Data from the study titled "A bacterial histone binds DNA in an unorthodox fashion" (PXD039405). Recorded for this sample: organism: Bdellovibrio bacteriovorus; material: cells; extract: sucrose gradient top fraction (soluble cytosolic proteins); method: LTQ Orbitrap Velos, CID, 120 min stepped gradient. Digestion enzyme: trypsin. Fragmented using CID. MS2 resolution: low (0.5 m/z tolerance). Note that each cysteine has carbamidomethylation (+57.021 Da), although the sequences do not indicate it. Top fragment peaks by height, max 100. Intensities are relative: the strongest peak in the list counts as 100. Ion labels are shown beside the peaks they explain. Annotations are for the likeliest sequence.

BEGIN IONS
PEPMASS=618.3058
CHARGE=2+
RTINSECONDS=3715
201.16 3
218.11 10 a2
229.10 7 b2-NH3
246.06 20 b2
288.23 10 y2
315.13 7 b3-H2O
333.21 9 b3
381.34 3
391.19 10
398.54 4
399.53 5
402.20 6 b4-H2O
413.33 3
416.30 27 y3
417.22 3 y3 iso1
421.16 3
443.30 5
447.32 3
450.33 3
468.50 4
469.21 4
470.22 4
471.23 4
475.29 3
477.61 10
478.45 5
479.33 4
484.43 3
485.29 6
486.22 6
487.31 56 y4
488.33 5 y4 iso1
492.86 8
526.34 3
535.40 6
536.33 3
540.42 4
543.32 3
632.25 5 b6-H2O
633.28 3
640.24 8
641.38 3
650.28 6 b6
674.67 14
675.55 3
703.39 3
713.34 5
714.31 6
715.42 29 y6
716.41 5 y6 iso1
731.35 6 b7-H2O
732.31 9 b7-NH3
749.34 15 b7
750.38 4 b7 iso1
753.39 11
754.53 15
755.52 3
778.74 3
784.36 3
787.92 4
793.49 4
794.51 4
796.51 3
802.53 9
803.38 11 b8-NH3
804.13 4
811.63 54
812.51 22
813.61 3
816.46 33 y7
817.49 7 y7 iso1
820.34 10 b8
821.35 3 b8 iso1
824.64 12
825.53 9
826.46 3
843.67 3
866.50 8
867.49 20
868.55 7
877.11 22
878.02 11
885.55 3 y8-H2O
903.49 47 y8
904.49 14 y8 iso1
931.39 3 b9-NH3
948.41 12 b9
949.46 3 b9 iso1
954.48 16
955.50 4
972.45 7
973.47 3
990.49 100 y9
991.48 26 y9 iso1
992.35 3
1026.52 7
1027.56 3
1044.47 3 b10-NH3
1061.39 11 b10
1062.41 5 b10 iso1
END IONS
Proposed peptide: NMSSTEVAQIR
Estimated probability: 0.99
Calculated mass: 1234.5976 Da; Precursor mass error: -0.4 ppm; Explained intensity: 54%; Backbone bonds with an ion: 9 of 10; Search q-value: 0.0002; Observed mass: 1234.597 Da